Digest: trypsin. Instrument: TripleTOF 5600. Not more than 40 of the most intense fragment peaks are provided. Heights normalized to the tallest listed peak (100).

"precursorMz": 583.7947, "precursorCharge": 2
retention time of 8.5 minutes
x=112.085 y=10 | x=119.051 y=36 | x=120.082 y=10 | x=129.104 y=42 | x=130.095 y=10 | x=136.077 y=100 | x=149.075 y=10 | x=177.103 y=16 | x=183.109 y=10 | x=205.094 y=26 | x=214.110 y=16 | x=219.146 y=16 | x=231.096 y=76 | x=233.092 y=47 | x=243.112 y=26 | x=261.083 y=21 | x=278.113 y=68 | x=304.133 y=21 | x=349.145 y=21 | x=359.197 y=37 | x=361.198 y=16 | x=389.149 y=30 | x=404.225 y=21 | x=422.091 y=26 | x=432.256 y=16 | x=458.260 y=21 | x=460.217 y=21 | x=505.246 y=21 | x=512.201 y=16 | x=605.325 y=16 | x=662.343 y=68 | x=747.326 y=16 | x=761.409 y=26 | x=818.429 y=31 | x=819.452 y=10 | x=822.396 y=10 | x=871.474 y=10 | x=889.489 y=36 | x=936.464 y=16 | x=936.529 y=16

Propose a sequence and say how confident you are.
1) YNAGVGFVKPD (very strong, 99%)

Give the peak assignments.
y2 +PD (231.096); y3 +K (359.197); y4 +V (458.260); y5 +F (605.325); y6 +G (662.343); y7 +V (761.409); y8 +G (818.429); y9 +A (889.489); b2 +YN (278.113); b3 +A (349.145); b5 +GV (505.246); y9-H2O (871.474); b2-NH3 (261.083); b4-NH3 (389.149); internal-GF-CO (177.103); internal-GF (205.094); internal-GFVK (432.256); imm F (120.082); imm Y (136.077)

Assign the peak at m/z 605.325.
You are looking at y5 at m/z 605.325, which corresponds to the last 5 residues (FVKPD), charge 1+.

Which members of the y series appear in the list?
y2, y3, y4, y5, y6, y7, y8 and y9.